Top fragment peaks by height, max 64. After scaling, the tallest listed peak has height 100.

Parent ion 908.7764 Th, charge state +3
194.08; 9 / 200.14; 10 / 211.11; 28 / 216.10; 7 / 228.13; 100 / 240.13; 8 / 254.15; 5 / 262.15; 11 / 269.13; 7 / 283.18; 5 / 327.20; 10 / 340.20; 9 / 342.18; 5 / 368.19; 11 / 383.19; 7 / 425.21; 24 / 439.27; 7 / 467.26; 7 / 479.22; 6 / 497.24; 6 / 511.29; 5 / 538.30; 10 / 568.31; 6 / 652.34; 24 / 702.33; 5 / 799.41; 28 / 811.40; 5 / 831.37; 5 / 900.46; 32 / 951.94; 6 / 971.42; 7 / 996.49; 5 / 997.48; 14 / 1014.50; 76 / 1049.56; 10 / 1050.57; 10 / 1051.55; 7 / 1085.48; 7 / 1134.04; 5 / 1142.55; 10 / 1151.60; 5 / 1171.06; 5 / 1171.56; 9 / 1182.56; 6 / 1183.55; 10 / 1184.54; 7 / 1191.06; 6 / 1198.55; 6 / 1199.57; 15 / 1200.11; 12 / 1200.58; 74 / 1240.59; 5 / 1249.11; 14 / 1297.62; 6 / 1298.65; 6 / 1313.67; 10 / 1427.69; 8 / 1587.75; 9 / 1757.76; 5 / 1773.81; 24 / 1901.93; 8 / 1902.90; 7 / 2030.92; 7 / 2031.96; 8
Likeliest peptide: VQVGGPGVEKGEC[Carbamidomethyl]NLWNTFNIYSR
Chance of being right: 0.99
Precursor error: -1.9 ppm | Cleavages seen: 18 of 23 | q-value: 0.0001 | Observed mass: 2723.307 Da | Residues the ladder does not order: V1-Q2, G7-V8, G11-E12, N20-I21, S23-R24
Assignments: 200.14 = a2 | 211.11 = b2-NH3 | 216.10 = internal-NT | 228.13 = b2 | 254.15 = internal-PGV | 262.15 = y2 | 269.13 = internal-GGPG | 327.20 = b3 | 342.18 = internal-QVGG | 383.19 = internal-PGVE | 425.21 = y3 | 467.26 = b10-H2O++ | 511.29 = internal-PGVEK | 538.30 = b6 | 568.31 = internal-PGVEKG | 652.34 = y5 | 799.41 = y6 | 900.46 = y7 | 996.49 = y8-H2O | 997.48 = y8-NH3 | 1014.50 = y8 | 1134.04 = y19-NH3++ | 1142.55 = y19++ | 1171.06 = y20++ | 1171.56 = y20++ isotope | 1182.56 = y9-H2O | 1183.55 = y9-NH3 | 1191.06 = y21-NH3++ | 1199.57 = y21++ | 1200.58 = y9 | 1240.59 = y22-NH3++ | 1249.11 = y22++ | 1297.62 = b13 | 1313.67 = y10 | 1427.69 = y11 | 1587.75 = y12 | 1773.81 = y14 | 1901.93 = y15 | 2030.92 = y16

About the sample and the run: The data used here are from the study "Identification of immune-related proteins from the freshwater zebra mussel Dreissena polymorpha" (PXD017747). Biological source: Dreissena polymorpha. Proteins were digested with trypsin. The data come from Q Exactive HF.